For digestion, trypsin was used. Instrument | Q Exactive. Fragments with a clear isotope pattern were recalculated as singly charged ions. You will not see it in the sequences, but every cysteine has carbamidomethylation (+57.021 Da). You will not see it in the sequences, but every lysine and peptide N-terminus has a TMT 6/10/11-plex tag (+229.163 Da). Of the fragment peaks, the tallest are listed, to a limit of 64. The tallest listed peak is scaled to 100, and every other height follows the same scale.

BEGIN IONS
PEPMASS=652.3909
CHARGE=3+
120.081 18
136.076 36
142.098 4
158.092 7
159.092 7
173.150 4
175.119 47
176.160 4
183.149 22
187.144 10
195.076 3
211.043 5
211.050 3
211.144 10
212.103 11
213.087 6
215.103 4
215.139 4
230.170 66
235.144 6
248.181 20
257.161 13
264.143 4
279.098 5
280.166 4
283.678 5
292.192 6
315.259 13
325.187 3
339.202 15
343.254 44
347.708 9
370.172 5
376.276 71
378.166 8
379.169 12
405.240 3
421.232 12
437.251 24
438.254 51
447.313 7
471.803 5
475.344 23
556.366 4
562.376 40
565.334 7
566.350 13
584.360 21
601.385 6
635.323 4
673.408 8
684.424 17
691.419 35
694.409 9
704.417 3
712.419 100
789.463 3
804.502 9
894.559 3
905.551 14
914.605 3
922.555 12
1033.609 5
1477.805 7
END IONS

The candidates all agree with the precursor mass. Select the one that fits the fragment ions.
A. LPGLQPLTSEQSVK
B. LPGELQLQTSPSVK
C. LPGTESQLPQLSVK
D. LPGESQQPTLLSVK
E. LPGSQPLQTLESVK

LPGSQPLQTLESVK, labeled E. b and y ions matched to peaks: 4 for A, 4 for B, 4 for C, 4 for D and 11 for E.

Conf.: very high
Annotated peaks:
183.15  int PL-28
187.14  int TL-28
211.14  int PL
215.14  int TL
230.17  tag ion
315.26  a1
339.20  int QPL
343.25  b1
370.17  int PGSQ
376.28  y1
475.34  y2
556.37  a4
562.38  y3
565.33  y8-17^2
566.35  b4-18
584.36  b4
673.41  y4-18
684.42  a5
691.42  y4
694.41  b5-18
712.42  b5
804.50  y5
894.56  a7
905.55  y6
922.56  b7
1033.61  y7